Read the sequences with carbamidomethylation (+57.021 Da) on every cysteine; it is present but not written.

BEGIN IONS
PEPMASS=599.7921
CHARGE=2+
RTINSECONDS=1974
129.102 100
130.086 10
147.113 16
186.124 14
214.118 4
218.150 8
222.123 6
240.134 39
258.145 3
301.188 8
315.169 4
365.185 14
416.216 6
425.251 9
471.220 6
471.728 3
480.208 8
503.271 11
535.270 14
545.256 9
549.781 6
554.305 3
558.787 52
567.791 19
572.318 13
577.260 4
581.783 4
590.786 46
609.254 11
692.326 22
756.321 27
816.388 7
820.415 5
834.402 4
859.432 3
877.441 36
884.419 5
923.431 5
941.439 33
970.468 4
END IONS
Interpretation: EKGKFEDM(+15.99)AK
Match probability: 99%
PTMs: oxidation on M8
Elemental formula: C51H83N13O18S
Share of listed intensity explained: 85%
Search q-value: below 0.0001
Observed mass: 1197.570 Da
Order not shown by the fragments: none
Peak annotations: 129.102 -> y1-H2O+ | 590.786 -> precursor-H2O++ | 240.134 -> b2-H2O+ | 877.441 -> y8-CH4SO+ | 941.439 -> y8+ | 756.321 -> y6+ | 692.326 -> y6-CH4SO+ | 567.791 -> precursor-CH4SO++ | 147.113 -> y1+ | 535.270 -> y9++ | 365.185 -> y3+ | 186.124 -> internal KG | 572.318 -> b5-H2O+ | 609.254 -> y5+ | 503.271 -> y9-CH4SO++ | 130.086 -> y1-NH3+ | 425.251 -> b4-H2O+ | 545.256 -> y5-CH4SO+ | 218.150 -> y2+ | 480.208 -> y4+ | 301.188 -> y3-CH4SO+ | 816.388 -> b7-H2O+ | 471.220 -> y8++ | 416.216 -> y4-CH4SO+ | 884.419 -> y7+ | 820.415 -> y7-CH4SO+ | 923.431 -> y8-H2O+ | 315.169 -> b3+ | 834.402 -> b7+ | 258.145 -> b2+

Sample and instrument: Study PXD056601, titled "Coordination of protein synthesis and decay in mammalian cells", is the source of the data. The specimen is from Mus musculus. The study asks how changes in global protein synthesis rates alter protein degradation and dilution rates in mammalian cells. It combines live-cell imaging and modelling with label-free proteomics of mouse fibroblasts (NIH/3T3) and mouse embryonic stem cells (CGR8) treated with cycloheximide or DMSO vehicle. Digestion was done with trypsin. Instrument: Orbitrap Exploris 480 (fragmentation by HCD).